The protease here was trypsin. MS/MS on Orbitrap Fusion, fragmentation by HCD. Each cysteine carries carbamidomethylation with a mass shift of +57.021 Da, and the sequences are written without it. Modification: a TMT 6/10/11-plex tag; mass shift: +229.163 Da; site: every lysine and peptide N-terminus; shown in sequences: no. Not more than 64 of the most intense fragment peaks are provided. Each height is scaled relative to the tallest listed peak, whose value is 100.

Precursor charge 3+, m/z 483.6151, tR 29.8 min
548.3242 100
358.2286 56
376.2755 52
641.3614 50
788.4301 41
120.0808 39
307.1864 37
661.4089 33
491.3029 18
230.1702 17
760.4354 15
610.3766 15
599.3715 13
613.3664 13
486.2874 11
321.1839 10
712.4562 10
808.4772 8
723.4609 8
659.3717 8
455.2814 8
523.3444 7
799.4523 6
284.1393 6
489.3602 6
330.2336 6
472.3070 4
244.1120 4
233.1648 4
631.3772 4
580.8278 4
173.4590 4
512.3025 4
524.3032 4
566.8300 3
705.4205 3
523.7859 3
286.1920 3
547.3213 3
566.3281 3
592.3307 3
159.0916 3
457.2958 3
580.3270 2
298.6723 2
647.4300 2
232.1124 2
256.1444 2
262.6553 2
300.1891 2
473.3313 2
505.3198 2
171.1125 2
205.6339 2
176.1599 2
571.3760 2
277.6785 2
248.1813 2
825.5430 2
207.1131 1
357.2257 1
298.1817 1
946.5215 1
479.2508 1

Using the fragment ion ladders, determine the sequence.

Precursor m/z = 483.6151, charge = 3+, neutral mass = 1447.823 Da.

y series, reading in from the C-terminus, initial value water plus a proton (19.018):
y1 376.2755: +357.2577 = K(+229.16)
y2 491.3029: +115.0274 = D
y3 548.3242: +57.0213 = G
y4 661.4089: +113.0847 = L/I
y5 808.4772: +147.0683 = F
From: last y ion; to: whole peptide (MH+); difference: 640.35 = a gap of unknown composition

Reading from the N-terminal end, the b series starts at a proton (1.007):
b1 358.2286: +357.2213 = Q with the terminal +229.16
b2 455.2814: +97.0528 = P
b3 641.3614: +186.0800 = W
b4 788.4301: +147.0687 = F

The spectrum matches QPWFLGDK, whose calculated mass is 1447.823 Da. Telling L from I takes more than these masses.

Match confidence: near certain, 99%
Labelled peaks:
376.28,y1
491.30,y2
548.32,y3
661.41,y4
808.48,y5
358.23,b1
455.28,b2
641.36,b3
788.43,b4
330.23,a1
613.37,a3
760.44,a4
171.11,int(LG)
256.14,int(PW-CO)
284.14,int(PW)
120.08,immonium F
159.09,immonium W
230.17,whole tag